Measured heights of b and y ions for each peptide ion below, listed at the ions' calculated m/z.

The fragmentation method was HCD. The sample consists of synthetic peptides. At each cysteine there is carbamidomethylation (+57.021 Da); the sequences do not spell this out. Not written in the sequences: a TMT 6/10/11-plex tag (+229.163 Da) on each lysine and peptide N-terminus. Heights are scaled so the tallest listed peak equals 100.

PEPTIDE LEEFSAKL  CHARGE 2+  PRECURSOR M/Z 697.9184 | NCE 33
632.371: 100 <b7^2>
343.254: 78 <b1>
1052.583: 71 <y7>
472.297: 62 <b2>
601.339: 61 <b3>
794.497: 47 <y5>
923.540: 47 <y6>
647.429: 46 <y4>
489.360: 34 <y2>
748.408: 32 <b4>
560.397: 21 <y3>
835.440: 20 <b5>
906.477: 20 <b6>

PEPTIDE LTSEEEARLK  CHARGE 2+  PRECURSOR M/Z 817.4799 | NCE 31
343.254: 100 <b1>
716.498: 92 <y4>
376.276: 71 <y1>
918.462: 52 <b6>
1291.706: 52 <y9>
660.377: 45 <b4>
845.541: 37 <y5>
789.419: 36 <b5>
444.302: 35 <b2>
487.795: 29 <y6^2>
573.304: 29 <b8^2>
489.360: 26 <y2>
1190.658: 26 <y8>
974.583: 24 <y6>
531.334: 14 <b3>
629.846: 13 <b9^2>
1103.626: 11 <y7>
1258.684: 11 <b9>

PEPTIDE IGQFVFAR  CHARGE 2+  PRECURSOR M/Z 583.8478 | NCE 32
175.119: 100 <y1>
824.441: 75 <y7>
774.471: 74 <b5>
675.403: 55 <b4>
921.540: 45 <b6>
992.577: 40 <b7>
343.254: 37 <b1>
528.334: 25 <b3>
400.276: 9 <b2>
639.361: 9 <y5>
246.156: 6 <y2>
393.224: 6 <y3>
767.420: 5 <y6>
492.293: 4 <y4>

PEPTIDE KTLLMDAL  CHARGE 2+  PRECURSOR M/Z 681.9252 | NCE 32
580.859: 100 <b6^2>
616.378: 24 <b7^2>
457.826: 22 <b4^2>
523.346: 14 <b5^2>
203.139: 2 <y2>
587.428: 2 <b1>
801.560: 2 <b3>
914.644: 2 <b4>
132.102: 1 <y1>
688.476: 1 <b2>
1160.711: 1 <b6>

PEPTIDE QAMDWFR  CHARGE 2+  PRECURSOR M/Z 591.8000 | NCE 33
675.333: 100 <b4>
508.267: 94 <y3>
175.119: 43 <y1>
358.229: 20 <b1>
861.413: 19 <b5>
429.266: 11 <b2>
825.371: 11 <y6>
560.306: 10 <b3>
1008.481: 8 <b6>
322.187: 4 <y2>
623.294: 3 <y4>
754.334: 3 <y5>

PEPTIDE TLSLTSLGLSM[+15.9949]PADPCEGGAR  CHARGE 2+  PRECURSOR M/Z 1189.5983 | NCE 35
746.325: 100 <y7>
1002.603: 11 <b8>
531.334: 10 <b3>
745.466: 9 <b5>
832.498: 9 <b6>
331.218: 8 <b1>
360.199: 8 <y4>
444.302: 8 <b2>
644.418: 8 <b4>
1115.687: 8 <b9>
945.582: 7 <b7>
1029.442: 6 <y10>
1202.719: 6 <b10>
175.119: 3 <y1>
1433.615: 2 <y14>
1632.872: 2 <b14>
489.242: 1 <y5>

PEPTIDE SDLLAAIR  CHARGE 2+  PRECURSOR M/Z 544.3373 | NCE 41
175.119: 100 <y1>
729.434: 85 <b5>
658.397: 71 <b4>
432.229: 62 <b2>
545.313: 62 <b3>
656.445: 59 <y6>
800.472: 49 <b6>
430.277: 10 <y4>
543.361: 10 <y5>
771.472: 10 <y7>
913.556: 9 <b7>
317.202: 8 <b1>
288.203: 7 <y2>
359.240: 7 <y3>

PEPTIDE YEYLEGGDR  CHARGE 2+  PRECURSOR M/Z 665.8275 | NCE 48
175.119: 100 <y1>
522.276: 62 <b2>
404.189: 38 <y4>
393.234: 28 <b1>
685.339: 24 <b3>
809.379: 6 <y7>
533.231: 5 <y5>
798.424: 5 <b4>
290.146: 4 <y2>
405.193: 4 <y7^2>
646.315: 3 <y6>
938.421: 2 <y8>
927.466: 1 <b5>

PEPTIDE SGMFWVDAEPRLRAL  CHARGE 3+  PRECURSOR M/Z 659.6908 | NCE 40
363.243: 100 <y6^2>
652.333: 99 <b4>
505.264: 66 <b3>
463.283: 63 <y8^2>
838.412: 34 <b5>
1052.507: 23 <b7>
374.224: 16 <b2>
725.478: 13 <y6>
472.324: 12 <y4>
925.558: 8 <y8>
317.202: 7 <b1>
132.102: 6 <y1>
359.240: 6 <y3>
937.480: 6 <b6>
736.904: 5 <y12^2>
1040.585: 5 <y9>
830.935: 4 <y14^2>
203.139: 3 <y2>
570.330: 3 <y10^2>
663.370: 3 <y11^2>
1252.587: 3 <b9>

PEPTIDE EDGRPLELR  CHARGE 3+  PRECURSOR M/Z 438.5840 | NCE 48
175.119: 100 <y1>
288.203: 58 <y2>
474.240: 54 <b2>
627.382: 38 <y5>
359.213: 37 <b1>
417.246: 20 <y3>
420.756: 15 <y7^2>
344.185: 13 <b4^2>
531.261: 13 <b3>
314.195: 8 <y5^2>
392.711: 6 <b5^2>
449.253: 4 <b6^2>
478.270: 3 <y8^2>
513.775: 2 <b7^2>

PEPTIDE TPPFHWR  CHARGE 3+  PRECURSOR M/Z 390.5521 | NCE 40
331.218: 100 <b1>
175.119: 20 <y1>
361.198: 20 <y2>
498.257: 15 <y3>
645.326: 7 <y4>
742.378: 6 <y5>
249.632: 5 <y3^2>
428.271: 2 <b2>
420.219: 1 <y6^2>
672.392: 1 <b4>

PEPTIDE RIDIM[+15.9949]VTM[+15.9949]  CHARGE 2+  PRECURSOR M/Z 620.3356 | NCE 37
437.755: 100 <b5^2>
166.053: 85 <y1>
267.101: 69 <y2>
614.382: 68 <b3>
727.466: 41 <b4>
874.502: 35 <b5>
364.237: 31 <b4^2>
487.289: 22 <b6^2>
537.813: 22 <b7^2>
386.271: 13 <b1>
973.570: 13 <b6>